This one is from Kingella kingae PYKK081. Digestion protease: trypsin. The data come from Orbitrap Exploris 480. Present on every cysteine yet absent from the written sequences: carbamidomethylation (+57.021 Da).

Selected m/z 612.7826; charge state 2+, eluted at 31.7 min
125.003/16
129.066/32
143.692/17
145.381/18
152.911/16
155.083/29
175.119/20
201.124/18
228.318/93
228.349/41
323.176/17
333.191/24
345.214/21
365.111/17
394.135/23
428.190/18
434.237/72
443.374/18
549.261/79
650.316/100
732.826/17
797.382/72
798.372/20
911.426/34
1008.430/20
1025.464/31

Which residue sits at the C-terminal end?
It is arginine (R).

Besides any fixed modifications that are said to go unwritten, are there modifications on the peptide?
Yes. What should be reported: deamidation on N8.

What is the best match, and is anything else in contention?
AGANNFTN[Deamidated]TSAR, 0.99

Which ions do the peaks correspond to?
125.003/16 unknown
129.066/32 b2
143.692/17 unknown
145.381/18 unknown
152.911/16 unknown
155.083/29 unknown
175.119/20 y1
201.124/18 unknown
228.318/93 unknown
228.349/41 unknown
323.176/17 unknown
333.191/24 y3
345.214/21 unknown
365.111/17 unknown
394.135/23 unknown
428.190/18 b5
434.237/72 y4
443.374/18 unknown
549.261/79 y5
650.316/100 y6
732.826/17 unknown
797.382/72 y7
798.372/20 unknown
911.426/34 y8
1008.430/20 y9-NH3
1025.464/31 y9

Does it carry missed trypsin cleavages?
No missed cleavages.

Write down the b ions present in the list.
b2 and b5.

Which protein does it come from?
Porin (porB_1, A0AAX2J0H0), residues 211 to 222 (not unique: other genes encoding it, 1).

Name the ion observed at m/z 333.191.
The m/z 333.191 peak is y3, meaning the last 3 residues (SAR), charge 1+.